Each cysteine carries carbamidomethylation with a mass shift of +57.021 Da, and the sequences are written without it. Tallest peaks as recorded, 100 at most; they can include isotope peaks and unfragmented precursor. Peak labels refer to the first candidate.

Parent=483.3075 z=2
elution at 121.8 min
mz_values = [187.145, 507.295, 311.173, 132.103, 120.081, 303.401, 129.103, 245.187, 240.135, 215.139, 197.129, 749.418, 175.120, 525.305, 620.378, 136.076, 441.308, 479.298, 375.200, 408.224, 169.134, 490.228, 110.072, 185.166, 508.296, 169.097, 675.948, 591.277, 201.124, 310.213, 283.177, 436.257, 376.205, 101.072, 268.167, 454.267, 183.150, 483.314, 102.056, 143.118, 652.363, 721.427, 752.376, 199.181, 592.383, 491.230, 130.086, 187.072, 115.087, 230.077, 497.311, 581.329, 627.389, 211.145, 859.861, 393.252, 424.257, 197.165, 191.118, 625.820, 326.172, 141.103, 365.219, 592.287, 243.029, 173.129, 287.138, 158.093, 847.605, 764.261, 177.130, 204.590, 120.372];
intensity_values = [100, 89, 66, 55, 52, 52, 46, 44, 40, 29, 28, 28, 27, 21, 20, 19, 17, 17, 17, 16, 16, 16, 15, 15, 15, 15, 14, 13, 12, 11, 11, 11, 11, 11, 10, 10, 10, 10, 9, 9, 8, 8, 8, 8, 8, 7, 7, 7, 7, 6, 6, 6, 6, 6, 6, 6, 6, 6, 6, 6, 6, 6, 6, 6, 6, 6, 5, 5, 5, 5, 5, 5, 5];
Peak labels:
132.103,y1+
245.187,y2+
441.308,y4+
215.139,b2+
454.267,b5+
525.305,b6+
721.427,b8+
197.129,b2-H2O+
365.219,b4-H2O+
436.257,b5-H2O+
507.295,b6-H2O+
187.145,a2+
497.311,a6+
240.135,internal PAA
268.167,internal APV
310.213,internal PVL
311.173,internal PAAA
408.224,internal PAAAP
508.296,b6-H2O+ 13C
Leading candidate: TLPAAAPVLL
Probability: 99%
Modifications: none; Formula: C46H80N10O12; Error: +4.9 ppm; Cleavages seen: 5 of 9; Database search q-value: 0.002; Observed mass: 964.600 Da

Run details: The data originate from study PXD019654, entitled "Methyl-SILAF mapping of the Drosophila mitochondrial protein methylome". The sample is from Drosophila melanogaster. Proteins were cut into peptides with trypsin. Which fragmentation method? HCD.